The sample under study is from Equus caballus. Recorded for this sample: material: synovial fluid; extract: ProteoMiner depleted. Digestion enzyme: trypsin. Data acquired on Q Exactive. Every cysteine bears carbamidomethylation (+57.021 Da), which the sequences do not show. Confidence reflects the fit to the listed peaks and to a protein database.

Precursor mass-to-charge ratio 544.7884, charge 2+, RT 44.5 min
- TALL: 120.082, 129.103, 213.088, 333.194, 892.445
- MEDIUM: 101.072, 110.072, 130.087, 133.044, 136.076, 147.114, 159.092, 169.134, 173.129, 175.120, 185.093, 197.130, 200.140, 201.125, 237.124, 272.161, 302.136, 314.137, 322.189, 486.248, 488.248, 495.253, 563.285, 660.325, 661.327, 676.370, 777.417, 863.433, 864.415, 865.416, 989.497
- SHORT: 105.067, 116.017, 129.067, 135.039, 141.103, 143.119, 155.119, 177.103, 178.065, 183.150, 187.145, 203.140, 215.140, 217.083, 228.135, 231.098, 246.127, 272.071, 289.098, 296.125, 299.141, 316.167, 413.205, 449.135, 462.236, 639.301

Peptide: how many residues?
It has 9 residues.

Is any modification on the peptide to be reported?
No, nothing to report.

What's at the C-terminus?
It is lysine (K).

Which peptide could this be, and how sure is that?
VPDTITEWK 99%

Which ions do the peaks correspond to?
147.11 (y1) | 333.19 (y2) | 462.24 (y3) | 563.29 (y4) | 676.37 (y5) | 777.42 (y6) | 892.45 (y7) | 989.50 (y8) | 495.25 (y8^2+) | 197.13 (b2) | 413.21 (b4) | 129.10 (y1-H2O) | 130.09 (y1-NH3) | 316.17 (y2-NH3) | 486.25 (y8-H2O^2+) | 169.13 (a2) | 296.13 (int PDT-H2O) | 314.14 (int PDT) | 159.09 (immonium W)

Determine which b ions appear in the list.
b2 and b4.

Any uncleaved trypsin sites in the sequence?
Missed sites: 0.

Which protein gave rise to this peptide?
Alpha-2-macroglobulin (A2M, Q7SIH1, Bos taurus), residues 760 to 768; the same sequence is also encoded elsewhere (other genes: 3).

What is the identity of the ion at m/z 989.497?
Ion y8 is the peak at m/z 989.497: the last 8 residues (PDTITEWK), charge 1+.